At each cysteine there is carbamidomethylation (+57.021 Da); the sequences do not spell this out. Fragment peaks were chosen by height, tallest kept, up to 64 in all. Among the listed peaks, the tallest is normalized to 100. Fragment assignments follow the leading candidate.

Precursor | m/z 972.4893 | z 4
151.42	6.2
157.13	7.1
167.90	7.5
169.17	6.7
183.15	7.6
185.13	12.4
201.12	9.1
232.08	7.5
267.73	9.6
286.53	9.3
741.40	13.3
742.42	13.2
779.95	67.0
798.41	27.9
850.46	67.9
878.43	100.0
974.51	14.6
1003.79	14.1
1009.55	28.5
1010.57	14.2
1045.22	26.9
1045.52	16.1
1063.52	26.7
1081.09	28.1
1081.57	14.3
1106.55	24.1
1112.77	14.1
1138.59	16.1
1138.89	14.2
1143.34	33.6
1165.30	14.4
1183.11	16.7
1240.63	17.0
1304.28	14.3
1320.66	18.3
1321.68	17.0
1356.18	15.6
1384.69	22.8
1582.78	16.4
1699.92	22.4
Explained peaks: no ion series assigned
Best hit: unassigned
Neutral mass: 3885.928 Da

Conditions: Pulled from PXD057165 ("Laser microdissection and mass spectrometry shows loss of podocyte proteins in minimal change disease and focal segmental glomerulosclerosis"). The sample material stems from Homo sapiens. The sample: material: kidney glomeruli (laser-microdissected, FFPE biopsy); clinical group: membranous nephropathy. Proteins were subjected to digestion with trypsin. Source instrument: Q Exactive.